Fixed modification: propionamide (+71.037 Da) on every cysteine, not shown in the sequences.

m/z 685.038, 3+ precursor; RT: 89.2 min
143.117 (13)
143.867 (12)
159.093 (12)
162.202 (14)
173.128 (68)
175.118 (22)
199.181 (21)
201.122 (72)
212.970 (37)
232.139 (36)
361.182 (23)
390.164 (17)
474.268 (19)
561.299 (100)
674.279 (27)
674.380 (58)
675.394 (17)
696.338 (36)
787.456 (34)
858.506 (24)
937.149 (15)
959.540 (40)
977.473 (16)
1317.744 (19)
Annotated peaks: 561.30 y5; 201.12 b2; 173.13 a2; 674.38 y6; 959.54 y9; 232.14 y2; 787.46 y7; 858.51 y8; 361.18 y3; 175.12 y1; 474.27 y4; 390.16 internal-PYE
Best hit: TVFPYEPFLTALLSLEGR
Match confidence: high, 99%
Mods: none | Molecular formula: C98H149N21O27 | Explained intensity: 68% | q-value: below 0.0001 | Precursor neutral mass: 2052.092 Da | Order not shown by the fragments: T1-V2, F3-L9

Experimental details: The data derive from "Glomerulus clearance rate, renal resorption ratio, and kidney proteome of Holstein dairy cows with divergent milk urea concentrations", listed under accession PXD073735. This one is from Bos taurus. Recorded for this sample: strain: German Holstein; material: kidney cortex and medulla; medium: total mixed ration, 15% crude protein. Proteins were proteolysed with trypsin. Acquisition instrument: Q Exactive HF.